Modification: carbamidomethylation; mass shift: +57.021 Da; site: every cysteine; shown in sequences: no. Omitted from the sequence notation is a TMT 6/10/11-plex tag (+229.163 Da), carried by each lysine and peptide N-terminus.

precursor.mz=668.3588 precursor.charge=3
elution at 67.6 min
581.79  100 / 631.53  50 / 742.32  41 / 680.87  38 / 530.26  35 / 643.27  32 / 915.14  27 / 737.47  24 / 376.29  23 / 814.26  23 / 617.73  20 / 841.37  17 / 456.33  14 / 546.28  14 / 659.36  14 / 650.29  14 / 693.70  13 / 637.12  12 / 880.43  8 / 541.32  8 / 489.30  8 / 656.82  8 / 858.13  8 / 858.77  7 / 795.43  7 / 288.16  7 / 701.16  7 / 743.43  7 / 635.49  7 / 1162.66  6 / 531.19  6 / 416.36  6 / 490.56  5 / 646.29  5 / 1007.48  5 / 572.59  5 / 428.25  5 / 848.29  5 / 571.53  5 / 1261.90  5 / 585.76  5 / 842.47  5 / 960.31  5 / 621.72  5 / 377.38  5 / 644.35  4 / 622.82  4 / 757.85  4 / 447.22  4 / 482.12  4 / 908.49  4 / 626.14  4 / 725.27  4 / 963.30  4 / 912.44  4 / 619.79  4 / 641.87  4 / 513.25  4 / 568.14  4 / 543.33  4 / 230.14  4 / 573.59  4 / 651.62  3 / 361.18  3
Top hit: MPDQFDQAVVLNQLR, confident
Molecular formula: C85[13C]4H144N23[15N]O26S; Theoretical neutral mass: 2002.0509 Da; Error: +1.8 ppm; Organism: Homo sapiens; Precursor neutral mass: 2002.055 Da
Annotation: y2 288.16; b1 361.18; y3 416.36; y4-NH3 513.25; y4 530.26; y4 13C 531.19; b7²⁺ 546.28; b8²⁺ 581.79; b9²⁺ 631.53; y5 643.27; y5 13C 644.35; b10²⁺ 680.87; b4 701.16; b11²⁺ 737.47; y6 742.32; y6 13C 743.43; y7 841.37; y7 13C 842.47; b5 848.29; y8 912.44; b14²⁺ 915.14; b6 963.30

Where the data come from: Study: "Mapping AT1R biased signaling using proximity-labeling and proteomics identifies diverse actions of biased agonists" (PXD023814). Sample organism: Homo sapiens. Sample conditions: material: cells (streptavidin-enriched proximity-labeled proteins); genotype: doxycycline-inducible AT1R-APEX overexpression; extract: biotin-streptavidin enrichment; method: TMT multiplexed labeling, Orbitrap. The peptides come from proteins digested with trypsin. The data were collected using CID fragmentation. Fragment masses are of low resolution, good to about 0.5 m/z.